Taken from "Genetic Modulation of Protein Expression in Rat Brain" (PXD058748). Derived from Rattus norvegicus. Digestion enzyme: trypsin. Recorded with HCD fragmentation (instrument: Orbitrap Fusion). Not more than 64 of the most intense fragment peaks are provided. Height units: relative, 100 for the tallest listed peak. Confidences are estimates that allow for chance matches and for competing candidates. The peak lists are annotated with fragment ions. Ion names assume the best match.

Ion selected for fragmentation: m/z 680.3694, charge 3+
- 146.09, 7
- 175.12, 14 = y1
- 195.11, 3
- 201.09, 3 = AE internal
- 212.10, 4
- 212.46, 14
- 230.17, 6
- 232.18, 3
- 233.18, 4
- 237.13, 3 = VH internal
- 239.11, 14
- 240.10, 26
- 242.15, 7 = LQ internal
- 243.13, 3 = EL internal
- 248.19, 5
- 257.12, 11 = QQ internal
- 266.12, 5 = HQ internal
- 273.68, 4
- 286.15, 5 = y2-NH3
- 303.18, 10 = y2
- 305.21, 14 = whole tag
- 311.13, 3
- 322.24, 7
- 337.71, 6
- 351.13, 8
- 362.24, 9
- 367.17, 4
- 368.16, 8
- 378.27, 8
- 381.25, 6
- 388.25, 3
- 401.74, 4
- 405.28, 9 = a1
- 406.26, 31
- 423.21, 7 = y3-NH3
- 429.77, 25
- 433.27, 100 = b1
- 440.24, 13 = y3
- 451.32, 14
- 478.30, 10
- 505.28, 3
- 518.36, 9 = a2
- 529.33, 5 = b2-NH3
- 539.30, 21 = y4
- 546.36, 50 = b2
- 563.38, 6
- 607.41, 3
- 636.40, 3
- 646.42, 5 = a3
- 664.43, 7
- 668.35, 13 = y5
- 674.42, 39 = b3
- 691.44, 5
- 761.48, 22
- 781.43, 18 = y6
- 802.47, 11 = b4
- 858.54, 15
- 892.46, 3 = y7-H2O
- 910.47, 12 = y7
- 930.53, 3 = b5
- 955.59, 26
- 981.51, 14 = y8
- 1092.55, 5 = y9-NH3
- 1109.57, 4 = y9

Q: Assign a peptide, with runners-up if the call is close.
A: [+304.2071]-QLQQQQAELEVHQR
Assignment confidence: 99%
Competing matches: none close